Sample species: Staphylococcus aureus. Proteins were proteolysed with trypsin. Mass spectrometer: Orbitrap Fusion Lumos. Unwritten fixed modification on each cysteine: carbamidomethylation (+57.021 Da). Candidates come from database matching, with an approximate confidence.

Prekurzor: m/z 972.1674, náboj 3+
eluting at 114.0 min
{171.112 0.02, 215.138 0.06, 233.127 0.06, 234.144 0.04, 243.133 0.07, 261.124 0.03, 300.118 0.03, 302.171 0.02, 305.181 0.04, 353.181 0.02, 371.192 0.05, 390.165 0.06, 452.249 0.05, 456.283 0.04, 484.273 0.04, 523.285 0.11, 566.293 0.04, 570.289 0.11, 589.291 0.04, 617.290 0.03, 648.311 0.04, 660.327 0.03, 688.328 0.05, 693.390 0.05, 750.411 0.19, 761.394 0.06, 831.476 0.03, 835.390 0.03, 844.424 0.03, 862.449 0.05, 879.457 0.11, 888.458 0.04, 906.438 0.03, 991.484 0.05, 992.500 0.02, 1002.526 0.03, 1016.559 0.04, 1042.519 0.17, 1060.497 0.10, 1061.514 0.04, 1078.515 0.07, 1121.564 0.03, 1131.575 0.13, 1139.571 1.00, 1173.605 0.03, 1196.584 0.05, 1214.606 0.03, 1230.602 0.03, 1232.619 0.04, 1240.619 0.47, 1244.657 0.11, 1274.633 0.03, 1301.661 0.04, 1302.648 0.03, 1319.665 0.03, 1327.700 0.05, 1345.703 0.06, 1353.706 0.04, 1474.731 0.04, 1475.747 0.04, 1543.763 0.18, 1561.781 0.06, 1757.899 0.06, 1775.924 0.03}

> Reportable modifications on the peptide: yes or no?
None to report.

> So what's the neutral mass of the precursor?
2913.480 Da = 3 × (m/z − 1.00728).

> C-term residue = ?
Lysine, written K.

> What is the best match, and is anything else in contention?
LEAGLPLHGQDLTESITPYEGGIAFASK
Posterior probability: 0.99

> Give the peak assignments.
171.112 -> GL internal; 215.138 -> a2; 233.127 -> PY-CO internal; 234.144 -> y2; 243.133 -> b2; 261.124 -> PY internal; 302.171 -> SIT internal; 305.181 -> y3; 353.181 -> b4-H2O; 371.192 -> b4; 390.165 -> PYE internal; 452.249 -> y4; 456.283 -> a5; 484.273 -> b5; 523.285 -> y5; 566.293 -> b11^2; 570.289 -> y11^2; 617.290 -> PYEGGI internal; 648.311 -> PLHGQD internal; 693.390 -> y7; 750.411 -> y8; 831.476 -> b8; 879.457 -> y9; 888.458 -> b17^2; 1016.559 -> b10; 1042.519 -> y10; 1121.564 -> y11-H2O; 1131.575 -> b11; 1139.571 -> y11; 1240.619 -> y12; 1244.657 -> b12; 1327.700 -> b13-H2O; 1345.703 -> b13; 1353.706 -> y13; 1543.763 -> b15-H2O; 1561.781 -> b15; 1757.899 -> b17-H2O; 1775.924 -> b17

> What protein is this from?
Aminomethyltransferase (gcvT, P64224), residues 233 to 260.

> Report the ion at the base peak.
m/z 1139.571 = y11; the last 11 residues (PYEGGIAFASK), charge 1+.

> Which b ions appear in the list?
b2, b4, b5, b8, b10, b11, b12, b13, b15 and b17.